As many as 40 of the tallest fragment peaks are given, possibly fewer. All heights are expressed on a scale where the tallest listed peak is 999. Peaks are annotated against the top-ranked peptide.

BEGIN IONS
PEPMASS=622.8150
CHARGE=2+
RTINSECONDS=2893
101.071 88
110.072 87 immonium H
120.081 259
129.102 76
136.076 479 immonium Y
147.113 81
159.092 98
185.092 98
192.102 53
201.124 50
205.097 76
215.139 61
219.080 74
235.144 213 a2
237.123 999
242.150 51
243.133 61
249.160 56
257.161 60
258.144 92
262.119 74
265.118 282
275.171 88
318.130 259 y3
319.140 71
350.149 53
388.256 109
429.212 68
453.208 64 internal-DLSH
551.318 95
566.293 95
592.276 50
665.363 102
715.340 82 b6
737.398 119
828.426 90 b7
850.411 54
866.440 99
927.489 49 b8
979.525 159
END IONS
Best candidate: YVDLSHIVPSD
Reliability: doubtful

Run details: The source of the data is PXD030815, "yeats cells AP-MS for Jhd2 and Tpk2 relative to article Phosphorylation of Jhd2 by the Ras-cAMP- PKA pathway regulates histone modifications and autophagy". The biological source of the sample is Saccharomyces cerevisiae. The sample: material: affinity-purified protein complexes from cell lysate; medium: YPD rich medium; time: grown to OD600 1.0; extract: anti-FLAG or IgG bead affinity purification, on-bead trypsin digest. The digestion used trypsin. Fragmentation by HCD; spectra measured on Q Exactive HF.